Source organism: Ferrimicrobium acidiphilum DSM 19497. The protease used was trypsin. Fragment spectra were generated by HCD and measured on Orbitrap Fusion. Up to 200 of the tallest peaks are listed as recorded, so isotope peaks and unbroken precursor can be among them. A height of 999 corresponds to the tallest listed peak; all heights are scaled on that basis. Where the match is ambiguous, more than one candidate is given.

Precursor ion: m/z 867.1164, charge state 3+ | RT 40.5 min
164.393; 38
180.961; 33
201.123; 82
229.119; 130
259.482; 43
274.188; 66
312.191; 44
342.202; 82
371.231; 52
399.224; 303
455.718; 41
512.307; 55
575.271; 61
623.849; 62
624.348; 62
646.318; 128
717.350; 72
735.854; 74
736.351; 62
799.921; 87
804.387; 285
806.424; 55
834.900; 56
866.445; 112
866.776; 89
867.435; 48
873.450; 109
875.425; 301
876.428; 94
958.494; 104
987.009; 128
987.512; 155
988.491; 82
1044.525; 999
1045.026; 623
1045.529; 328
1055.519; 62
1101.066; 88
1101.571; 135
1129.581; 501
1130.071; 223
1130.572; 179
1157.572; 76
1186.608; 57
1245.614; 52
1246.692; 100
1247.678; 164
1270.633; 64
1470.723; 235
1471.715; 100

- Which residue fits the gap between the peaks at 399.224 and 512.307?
  The two peaks differ by 113.083; this matches leucine or isoleucine (L/I), residue mass 113.084.

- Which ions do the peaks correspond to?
  274.188 (y2 +VR), 575.271 (y5 +AN[Deamidated]D), 646.318 (y6 +A), 717.350 (y7 +A), 804.387 (y8 +S), 875.425 (y9 +A), 988.491 (y10 +I), 1245.614 (y13 +GEA), 1470.723 (y15 +PQ), 735.854 (y15²⁺), 799.921 (y16²⁺ +K), 873.450 (y17²⁺ +F), 958.494 (y19²⁺ +GI), 987.009 (y20²⁺ +G), 1044.525 (y21²⁺ +N[Deamidated]), 1101.066 (y22²⁺ +I), 1129.581 (y23²⁺ +G), 229.119 (b2 +DL), 342.202 (b3 +L), 399.224 (b4 +G), 512.307 (b5 +I), 806.424 (b16²⁺), 201.123 (a2), 371.231 (a4), 736.351 (y15²⁺ isotope), 876.428 (y9 isotope), 987.512 (y20²⁺ isotope), 1045.026 (y21²⁺ isotope), 1045.529 (y21²⁺ 2nd isotope), 1101.571 (y22²⁺ isotope), 1471.715 (y15 isotope)

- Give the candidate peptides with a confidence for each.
  DLLGIN[Deamidated]GGIFKPQGEAIASAAAN[Deamidated]DVR
Confidence: almost certain, 99%
Other candidates: none

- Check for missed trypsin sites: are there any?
  No.